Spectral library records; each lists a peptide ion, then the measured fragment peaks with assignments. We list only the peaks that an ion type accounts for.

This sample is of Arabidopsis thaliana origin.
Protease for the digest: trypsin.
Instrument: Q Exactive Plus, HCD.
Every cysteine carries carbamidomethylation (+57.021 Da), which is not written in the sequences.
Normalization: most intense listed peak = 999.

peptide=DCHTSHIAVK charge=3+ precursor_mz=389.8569
110.07	999	immonium H
129.10	573	y1-H2O+
130.09	615	y1-NH3+
147.11	548	y1+
157.13	46	internal-IA-CO
185.13	122	internal-IA
225.10	44	internal-SH
239.11	69	internal-HT
246.18	164	y2+
248.07	39	a2+
276.06	35	b2+
284.18	50	y5++
298.10	53	internal-CH
308.13	60	internal-HTS-H2O
317.22	190	y3+
326.15	83	internal-HTS
360.63	36	b6-H2O++
369.63	200	b6++
413.12	74	b3+
430.30	96	y4+
463.20	119	internal-HTSH
514.17	42	b4+
583.19	61	b5-H2O+
601.20	44	b5+
710.26	59	a6+
720.25	117	b6-H2O+
738.26	115	b6+
Confidence: 0.99

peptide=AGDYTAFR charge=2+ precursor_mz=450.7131
101.07	272	a2+
120.08	561	immonium F
129.07	431	b2+
136.08	999	immonium Y
158.09	139	y1-NH3+
175.12	653	y1+
216.10	293	a3+
244.09	284	b3+
305.16	174	y2-NH3+
322.19	119	y2+
393.22	282	y3+
494.27	540	y4+
657.33	409	y5+
772.36	189	y6+
829.38	186	y7+
Confidence: 0.99